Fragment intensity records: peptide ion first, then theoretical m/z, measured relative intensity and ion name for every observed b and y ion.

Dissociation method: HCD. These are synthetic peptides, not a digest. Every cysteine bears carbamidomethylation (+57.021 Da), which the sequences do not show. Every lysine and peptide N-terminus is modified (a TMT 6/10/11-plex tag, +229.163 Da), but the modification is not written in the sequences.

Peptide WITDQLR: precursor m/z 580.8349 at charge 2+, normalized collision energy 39
175.119 64 y1
288.203 6 y2
416.262 100 y3
529.334 20 b2
531.289 4 y4
630.381 9 b3
632.336 8 y5
745.408 50 b4
873.467 13 b5

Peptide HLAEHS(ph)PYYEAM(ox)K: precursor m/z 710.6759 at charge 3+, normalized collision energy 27
297.678 3 y3++
367.229 8 b1
376.276 27 y1
409.230 21 b5++
480.313 6 b2
492.729 16 b6++
523.311 24 y2
551.350 10 b3
573.789 99 y7++
594.348 62 y3
622.787 80 b8++
680.393 25 b4
704.318 66 b9++
723.391 79 y4
725.817 17 y9++
768.840 65 b10++
804.358 25 b11++
817.452 29 b5
825.857 4 y11++
877.876 9 b12++
886.454 100 y5
1049.517 4 y6
1146.570 22 y7

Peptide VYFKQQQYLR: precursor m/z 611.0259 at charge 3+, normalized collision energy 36
175.119 100 y1
329.239 46 b1
451.266 8 y3
492.302 31 b2
498.818 54 b4++
562.847 38 b5++
579.325 8 y4
596.854 8 y7++
626.876 46 b6++
639.370 15 b3
670.388 15 y8++
690.906 85 b7++
707.383 8 y5
751.919 69 y9++
772.437 46 b8++
828.979 31 b9++
835.442 15 y6